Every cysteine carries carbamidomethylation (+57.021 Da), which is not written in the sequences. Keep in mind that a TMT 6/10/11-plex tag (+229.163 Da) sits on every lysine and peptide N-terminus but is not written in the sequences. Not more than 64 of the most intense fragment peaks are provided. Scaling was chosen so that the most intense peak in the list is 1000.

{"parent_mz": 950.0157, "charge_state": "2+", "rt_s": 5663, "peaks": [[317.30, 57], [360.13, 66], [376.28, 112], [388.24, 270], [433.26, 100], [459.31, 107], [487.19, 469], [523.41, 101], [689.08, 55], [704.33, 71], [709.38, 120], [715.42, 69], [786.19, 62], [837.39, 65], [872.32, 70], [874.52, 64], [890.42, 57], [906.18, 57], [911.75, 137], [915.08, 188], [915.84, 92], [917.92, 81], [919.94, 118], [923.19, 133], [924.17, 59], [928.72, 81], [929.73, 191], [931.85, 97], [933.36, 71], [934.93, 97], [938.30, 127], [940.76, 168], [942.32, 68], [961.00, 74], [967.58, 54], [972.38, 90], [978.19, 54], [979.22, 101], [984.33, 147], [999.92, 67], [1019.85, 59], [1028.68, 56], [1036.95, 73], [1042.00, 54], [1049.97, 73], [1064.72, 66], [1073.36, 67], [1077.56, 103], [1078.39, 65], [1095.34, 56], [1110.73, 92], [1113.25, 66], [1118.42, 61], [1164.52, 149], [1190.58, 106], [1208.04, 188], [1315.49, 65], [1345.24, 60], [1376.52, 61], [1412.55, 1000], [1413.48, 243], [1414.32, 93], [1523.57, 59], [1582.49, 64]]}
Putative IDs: {"SAVPMAEFQWFK": 0.99}
PTMs: only the fixed ones | Molecular formula: C85[13C]8H137N17[15N]2O21S | Monoisotopic mass: 1898.0166 Da | Precursor mass error: +0.1 ppm | Matched intensity: 46% | Bond coverage: 10 of 11 | Protein match: Opioid binding protein/cell adhesion molecule-like (Opcml, G5E8G3) | Residues: 247-258 | Species: Mus musculus | Termini: one end was not made by the enzyme
Identified fragments: b1+ = 317.30 | a2+ = 360.13 | y1+ = 376.28 | b2+ = 388.24 | a3+ = 459.31 | b3+ = 487.19 | y2+ = 523.41 | y3+ = 709.38 | b5+ = 715.42 | y4+ = 837.39 | precursor-H2O++ = 940.76 | y5-NH3+ = 967.58 | y5+ = 984.33 | b9+ = 1190.58 | y8+ = 1315.49 | b10+ = 1376.52 | y9+ = 1412.55 | y9+ isotope = 1413.48 | b11+ = 1523.57

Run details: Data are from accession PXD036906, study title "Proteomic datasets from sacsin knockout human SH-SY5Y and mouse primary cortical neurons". Taxonomy: Mus musculus. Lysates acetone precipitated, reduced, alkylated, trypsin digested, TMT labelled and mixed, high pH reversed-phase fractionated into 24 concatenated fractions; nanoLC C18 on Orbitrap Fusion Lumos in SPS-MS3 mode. The proteins had been digested by trypsin. Fragmentation method: CID. Fragment m/z values are accurate only to about 0.5.